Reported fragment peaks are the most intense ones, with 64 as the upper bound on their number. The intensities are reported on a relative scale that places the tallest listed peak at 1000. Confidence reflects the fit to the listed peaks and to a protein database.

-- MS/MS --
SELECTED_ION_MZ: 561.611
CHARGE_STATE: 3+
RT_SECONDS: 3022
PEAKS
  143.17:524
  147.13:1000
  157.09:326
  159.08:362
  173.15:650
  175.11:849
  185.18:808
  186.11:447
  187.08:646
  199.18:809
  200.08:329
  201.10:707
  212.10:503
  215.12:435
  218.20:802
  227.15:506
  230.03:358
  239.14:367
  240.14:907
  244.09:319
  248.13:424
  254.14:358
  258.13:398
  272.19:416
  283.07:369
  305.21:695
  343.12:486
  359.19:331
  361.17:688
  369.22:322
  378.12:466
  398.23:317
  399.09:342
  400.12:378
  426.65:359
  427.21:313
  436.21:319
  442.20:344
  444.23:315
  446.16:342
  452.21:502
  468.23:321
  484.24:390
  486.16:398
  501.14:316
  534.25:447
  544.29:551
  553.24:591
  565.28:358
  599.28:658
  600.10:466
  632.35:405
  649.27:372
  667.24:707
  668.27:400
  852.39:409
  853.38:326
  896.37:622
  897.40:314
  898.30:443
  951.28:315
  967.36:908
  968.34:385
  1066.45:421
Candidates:
1) QQC[Carbamidomethyl]SLVDGKNTFSAK, confident
Mods: carbamidomethylation on C3 | Chemical formula: C70H115N21O25S | Calculated mass: 1681.8094 Da | Intensity explained: 27% | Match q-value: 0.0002 | From protein: Glucose-1-phosphatase (agp, P19926) | Taxon: Escherichia coli | Precursor neutral mass: 1681.811 Da | Order taken from the database: Q1-L5
Ion assignments:
* 147.13 = y1
* 218.20 = y2
* 305.21 = y3
* 398.23 = y7^2
* 426.65 = y8^2
* 452.21 = y4
* 484.24 = y9^2
* 534.25 = y10^2
* 553.24 = y5
* 667.24 = y6
* 668.27 = y6 13C
* 852.39 = y8
* 967.36 = y9
* 968.34 = y9 13C
* 1066.45 = y10

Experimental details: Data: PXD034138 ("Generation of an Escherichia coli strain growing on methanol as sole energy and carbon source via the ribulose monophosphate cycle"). The material is from Escherichia coli. Recorded for this sample: material: cells. enzyme=trypsin. Instrument used: Orbitrap Fusion Lumos. Expect fragment mass errors of up to 0.5 m/z.